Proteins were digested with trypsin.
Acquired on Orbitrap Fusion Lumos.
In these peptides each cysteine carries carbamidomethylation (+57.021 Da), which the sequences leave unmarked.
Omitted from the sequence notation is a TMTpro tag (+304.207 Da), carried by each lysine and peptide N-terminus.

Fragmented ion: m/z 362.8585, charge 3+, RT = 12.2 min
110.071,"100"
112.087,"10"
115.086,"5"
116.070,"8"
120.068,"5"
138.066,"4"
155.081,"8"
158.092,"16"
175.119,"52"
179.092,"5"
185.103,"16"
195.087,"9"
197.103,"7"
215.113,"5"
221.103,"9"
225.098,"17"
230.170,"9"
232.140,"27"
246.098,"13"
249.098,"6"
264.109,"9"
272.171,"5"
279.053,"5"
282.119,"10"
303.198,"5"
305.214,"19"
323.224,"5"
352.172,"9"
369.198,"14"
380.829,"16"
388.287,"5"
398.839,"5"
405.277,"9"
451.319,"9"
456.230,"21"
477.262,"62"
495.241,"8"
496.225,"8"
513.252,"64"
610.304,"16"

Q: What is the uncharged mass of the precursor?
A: The value is 1085.554 Da, the product of (m/z − 1.00728) and 3.

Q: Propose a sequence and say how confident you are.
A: {"GDPGSHGR": "99%"}

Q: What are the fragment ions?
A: 110.071 = H immonium; 112.087 = R-17 immonium; 155.081 = internal PG; 158.092 = y1-17; 175.119 = y1; 185.103 = y3(2+); 195.087 = internal HG; 197.103 = internal SH-28; 215.113 = y2-17; 225.098 = internal SH; 232.140 = y2; 264.109 = internal GSH-18; 282.119 = internal GSH; 305.214 = whole tag; 352.172 = y3-17; 369.198 = y3; 456.230 = y4; 477.262 = b2; 495.241 = y5-18; 496.225 = y5-17; 513.252 = y5; 610.304 = y6

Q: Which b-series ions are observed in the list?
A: b2.

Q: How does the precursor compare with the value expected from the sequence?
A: By calculation the m/z is 362.8586, which means an error of -0.2 ppm.